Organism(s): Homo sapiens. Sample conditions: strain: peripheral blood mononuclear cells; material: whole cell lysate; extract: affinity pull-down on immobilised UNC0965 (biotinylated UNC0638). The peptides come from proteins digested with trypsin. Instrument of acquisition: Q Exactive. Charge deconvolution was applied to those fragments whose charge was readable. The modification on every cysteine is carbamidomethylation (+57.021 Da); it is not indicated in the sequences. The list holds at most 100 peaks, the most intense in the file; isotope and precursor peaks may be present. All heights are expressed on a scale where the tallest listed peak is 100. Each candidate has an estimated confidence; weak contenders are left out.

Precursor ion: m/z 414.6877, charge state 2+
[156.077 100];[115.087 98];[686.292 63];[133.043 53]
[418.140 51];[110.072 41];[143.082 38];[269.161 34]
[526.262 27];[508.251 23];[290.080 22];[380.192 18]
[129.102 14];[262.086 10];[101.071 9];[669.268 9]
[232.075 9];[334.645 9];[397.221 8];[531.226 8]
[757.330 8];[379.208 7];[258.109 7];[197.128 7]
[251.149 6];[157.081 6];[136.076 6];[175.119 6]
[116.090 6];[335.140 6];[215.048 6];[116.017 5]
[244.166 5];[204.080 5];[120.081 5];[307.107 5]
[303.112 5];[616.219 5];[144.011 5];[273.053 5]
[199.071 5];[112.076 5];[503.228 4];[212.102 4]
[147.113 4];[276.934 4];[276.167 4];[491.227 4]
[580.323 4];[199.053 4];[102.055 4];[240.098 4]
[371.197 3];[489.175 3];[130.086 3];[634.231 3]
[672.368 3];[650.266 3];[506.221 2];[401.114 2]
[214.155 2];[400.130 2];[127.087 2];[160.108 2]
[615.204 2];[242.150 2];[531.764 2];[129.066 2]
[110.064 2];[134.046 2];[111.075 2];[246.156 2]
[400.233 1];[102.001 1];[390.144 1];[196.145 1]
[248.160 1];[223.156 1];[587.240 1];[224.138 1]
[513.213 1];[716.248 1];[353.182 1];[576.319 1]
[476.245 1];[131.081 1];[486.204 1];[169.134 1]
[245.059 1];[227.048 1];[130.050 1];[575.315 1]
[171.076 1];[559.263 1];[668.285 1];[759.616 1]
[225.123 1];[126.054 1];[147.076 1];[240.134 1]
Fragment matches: 156.077 y1+ +H; 269.161 y2+ +L; 397.221 y3+ +Q; 526.262 y4+ +E; 686.292 y5+ +C; 757.330 y6+ +A; 143.082 b2+ +AA; 303.112 b3+ +C; 251.149 y2-H2O+; 379.208 y3-H2O+; 380.192 y3-NH3+; 508.251 y4-H2O+; 668.285 y5-H2O+; 669.268 y5-NH3+; 334.645 y5-H2O++; 335.140 y5-NH3++; 115.087 a2+; 204.080 AC-CO internal; 214.155 QL-CO internal; 232.075 AC internal; 240.098 EQ-H2O internal; 242.150 QL internal; 258.109 EQ internal; 262.086 CE-CO internal; 290.080 CE internal; 400.130 CEQ-H2O internal; 418.140 CEQ internal; 489.175 ACEQ internal; 531.226 CEQL internal; 101.071 Imm-Q; 102.055 Imm-E; 110.072 Imm-H; 133.043 Imm-C(cam); 111.075 Imm-H isotope; 116.090 a2+ isotope; 134.046 Imm-C(cam) isotope; 157.081 y1+ isotope
Sequences that fit:
- AACEQLH [very strong, 99%]
Molecular formula: C33H53N11O12S
Neutral mass: 827.361 Da
Peptide ends: one end was not made by the enzyme